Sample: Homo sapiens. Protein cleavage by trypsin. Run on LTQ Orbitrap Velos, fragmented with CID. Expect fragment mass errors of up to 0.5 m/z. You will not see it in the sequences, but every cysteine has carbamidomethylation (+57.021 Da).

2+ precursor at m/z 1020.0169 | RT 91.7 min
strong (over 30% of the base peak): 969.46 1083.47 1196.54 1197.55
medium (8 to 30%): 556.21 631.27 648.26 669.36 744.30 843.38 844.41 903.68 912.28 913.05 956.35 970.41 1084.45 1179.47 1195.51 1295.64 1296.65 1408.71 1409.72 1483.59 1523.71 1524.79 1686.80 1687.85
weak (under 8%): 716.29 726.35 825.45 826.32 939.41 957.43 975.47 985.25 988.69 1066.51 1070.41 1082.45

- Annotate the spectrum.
  y6 at 556.21, y7 +I at 669.36, y10 +GNE at 969.46, y11 +N at 1083.47, y12 +L at 1196.54, y13 +V at 1295.64, y13²⁺ at 648.26, y14 +L at 1408.71, y15 +D at 1523.71, y16 +Y at 1686.80, b5 at 631.27, b6 +L at 744.30, b7 +V at 843.38, b8 +L at 956.35, b9 +N at 1070.41, b13 at 1483.59, y11-NH3 at 1066.51, y12-NH3 at 1179.47, b6-H2O at 726.35, b7-H2O at 825.45, b8-NH3 at 939.41, a6 at 716.29, y9 or y17²⁺ at 912.28, b7 iso1 at 844.41, b8 iso1 at 957.43, y10 iso1 at 970.41, y11 iso1 at 1084.45, y12 iso1 at 1197.55, y13 iso1 at 1296.65, y14 iso1 at 1409.72, y15 iso1 at 1524.79, y16 iso1 at 1687.85

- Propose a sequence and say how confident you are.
  SQHYDLVLNGNEIGGGSIR(+10)
ID confidence: very high, 99%

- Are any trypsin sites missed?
  There are none.

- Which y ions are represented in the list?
  y6, y7, y10, y11, y12, y13, y14, y15 and y16.

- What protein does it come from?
  Aspartate--tRNA ligase, mitochondrial (DARS2, Q6PI48), residues 524 to 542.